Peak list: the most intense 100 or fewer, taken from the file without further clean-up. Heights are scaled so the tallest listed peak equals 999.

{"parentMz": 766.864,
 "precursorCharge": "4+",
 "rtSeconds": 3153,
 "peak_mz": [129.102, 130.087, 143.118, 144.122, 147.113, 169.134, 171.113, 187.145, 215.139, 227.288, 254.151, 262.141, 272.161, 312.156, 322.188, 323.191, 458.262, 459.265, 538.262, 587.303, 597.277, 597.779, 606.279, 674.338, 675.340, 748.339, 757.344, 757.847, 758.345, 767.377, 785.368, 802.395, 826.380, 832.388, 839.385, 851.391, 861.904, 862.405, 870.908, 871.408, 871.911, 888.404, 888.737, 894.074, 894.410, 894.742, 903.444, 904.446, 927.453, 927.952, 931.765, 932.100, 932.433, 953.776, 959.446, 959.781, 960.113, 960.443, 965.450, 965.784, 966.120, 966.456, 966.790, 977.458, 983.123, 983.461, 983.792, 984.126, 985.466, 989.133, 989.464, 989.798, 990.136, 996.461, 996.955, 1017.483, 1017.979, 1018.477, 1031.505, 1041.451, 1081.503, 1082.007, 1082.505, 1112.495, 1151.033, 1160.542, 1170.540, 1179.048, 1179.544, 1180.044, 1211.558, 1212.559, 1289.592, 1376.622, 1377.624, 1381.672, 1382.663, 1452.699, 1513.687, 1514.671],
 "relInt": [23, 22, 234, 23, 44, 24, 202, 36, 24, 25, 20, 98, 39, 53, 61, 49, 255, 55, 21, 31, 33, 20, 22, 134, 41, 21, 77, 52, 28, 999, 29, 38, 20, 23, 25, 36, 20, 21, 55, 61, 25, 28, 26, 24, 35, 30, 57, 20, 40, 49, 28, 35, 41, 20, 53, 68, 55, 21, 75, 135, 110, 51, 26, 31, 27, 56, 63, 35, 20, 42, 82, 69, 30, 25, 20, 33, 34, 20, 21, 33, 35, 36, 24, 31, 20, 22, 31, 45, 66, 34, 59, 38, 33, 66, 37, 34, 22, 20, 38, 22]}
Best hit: VATLEGHGTETDLGAVHSEEQTQSEPVDK - almost certain, 99%
Chemical formula: C127H202N36O52; Calculated monoisotopic mass: 3063.4269 Da; Share of listed intensity explained: 64%; Cleavages seen: 21 of 28; Stretches of unproven order: E5-H7, G8-D12, P26-V27
Interpreted peaks: 129.102 = y1-H2O+; 130.087 = y1-NH3+; 143.118 = a2+; 144.122 = a2+ 13C; 147.113 = y1+; 171.113 = b2+; 187.145 = TL-CO internal; 215.139 = TL internal; 254.151 = b3-H2O+; 262.141 = y2+; 272.161 = b3+; 312.156 = PVD internal; 458.262 = y4+; 459.265 = y4+ 13C; 538.262 = y14+++; 587.303 = y5+; 597.277 = b12-H2O++; 597.779 = b12-H2O++ 13C; 606.279 = b12++; 674.338 = y6+; 675.340 = y6+ 13C; 748.339 = y13-H2O++; 757.344 = y13++; 757.847 = y13++ 13C; 758.345 = y13++ 13C2; 785.368 = y7-NH3+; 802.395 = y7+; 861.904 = y16-H2O++; 862.405 = y16-H2O++ 13C; 870.908 = y16++; 871.408 = y16++ 13C; 871.911 = y16++ 13C2; 894.074 = y25+++; 894.410 = y25+++ 13C; 894.742 = y25+++ 13C2; 903.444 = y8+; 904.446 = y8+ 13C; 927.453 = y17++; 927.952 = y17++ 13C; 931.765 = y26+++; 932.100 = y26+++ 13C; 932.433 = y26+++ 13C2; 965.450 = y27+++; 965.784 = y27+++ 13C; 966.120 = y27+++ 13C2; 966.456 = y27+++ 13C3; 989.133 = y28+++; 989.464 = y28+++ 13C; 989.798 = y28+++ 13C2; 990.136 = y28+++ 13C3; 1017.483 = b20++; 1017.979 = b20++ 13C; 1018.477 = b20++ 13C2; 1031.505 = y9+; 1081.503 = b21++; 1082.007 = b21++ 13C; 1082.505 = b21++ 13C2; 1160.542 = y10+; 1170.540 = y22-NH3++; 1179.048 = y22++; 1179.544 = y22++ 13C; 1180.044 = y22++ 13C2; 1211.558 = b12+; 1212.559 = b12+ 13C; 1289.592 = y11+; 1376.622 = y12+; 1377.624 = y12+ 13C; 1381.672 = b14+; 1452.699 = b15+; 1513.687 = y13+

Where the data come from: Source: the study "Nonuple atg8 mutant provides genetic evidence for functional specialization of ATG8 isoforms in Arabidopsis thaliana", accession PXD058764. The sample comes from Arabidopsis thaliana. Sample details: strain: Col-0; material: seedlings, 7-day-old; extract: streptavidin pull-down of biotinylated proteins, on-bead trypsin digest. Cleaved with trypsin. Fragmentation by HCD; spectra measured on Orbitrap Exploris 480.